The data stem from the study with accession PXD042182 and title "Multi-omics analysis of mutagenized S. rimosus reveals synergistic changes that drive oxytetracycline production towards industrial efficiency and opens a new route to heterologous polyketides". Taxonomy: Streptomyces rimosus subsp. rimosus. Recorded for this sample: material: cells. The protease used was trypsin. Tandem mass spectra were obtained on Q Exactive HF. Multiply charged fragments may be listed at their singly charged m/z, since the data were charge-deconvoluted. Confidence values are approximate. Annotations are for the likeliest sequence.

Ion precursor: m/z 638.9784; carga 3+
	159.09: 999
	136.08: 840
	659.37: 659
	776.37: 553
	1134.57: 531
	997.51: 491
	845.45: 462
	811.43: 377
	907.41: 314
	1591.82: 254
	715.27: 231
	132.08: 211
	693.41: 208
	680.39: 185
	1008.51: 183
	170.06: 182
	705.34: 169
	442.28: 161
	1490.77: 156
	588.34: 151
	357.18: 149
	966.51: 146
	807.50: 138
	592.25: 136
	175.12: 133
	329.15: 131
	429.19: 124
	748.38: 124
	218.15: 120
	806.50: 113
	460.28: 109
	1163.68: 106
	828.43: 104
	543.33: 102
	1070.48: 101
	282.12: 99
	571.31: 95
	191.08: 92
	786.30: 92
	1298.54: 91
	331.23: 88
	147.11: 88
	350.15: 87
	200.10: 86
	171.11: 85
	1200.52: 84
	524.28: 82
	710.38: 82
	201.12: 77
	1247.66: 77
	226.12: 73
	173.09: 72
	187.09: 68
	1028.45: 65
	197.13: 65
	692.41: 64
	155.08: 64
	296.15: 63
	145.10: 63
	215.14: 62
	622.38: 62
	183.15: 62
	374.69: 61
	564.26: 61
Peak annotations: 136.08 [Imm-Y], 147.11 [y1], 159.09 [Imm-W], 200.10 [int. AQ], 201.12 [y2-NH3], 218.15 [y2], 282.12 [b3], 329.15 [int. AQE], 331.23 [y3], 429.19 [b4], 460.28 [y4], 564.26 [a5], 571.31 [y5-NH3], 588.34 [y5], 592.25 [b5], 659.37 [y6], 705.34 [b6], 748.38 [a7], 776.37 [b7], 828.43 [y7-NH3], 845.45 [y7], 907.41 [b8], 1008.51 [y8], 1070.48 [b9]
Top hit: GSHFYLAMYWAQELAK
Match confidence: very high, 99%
Other contenders: -
Modified residues: none
Elemental formula: C91H127N21O23S
Monoisotopic mass: 1913.9134 Da
Precursor error: -0.0 ppm
Intensity explained: 52%
Backbone bonds with an ion: 13 of 15
Organism: Streptomyces rimosus
Neutral mass: 1913.913 Da
Order taken from the database: G1-H3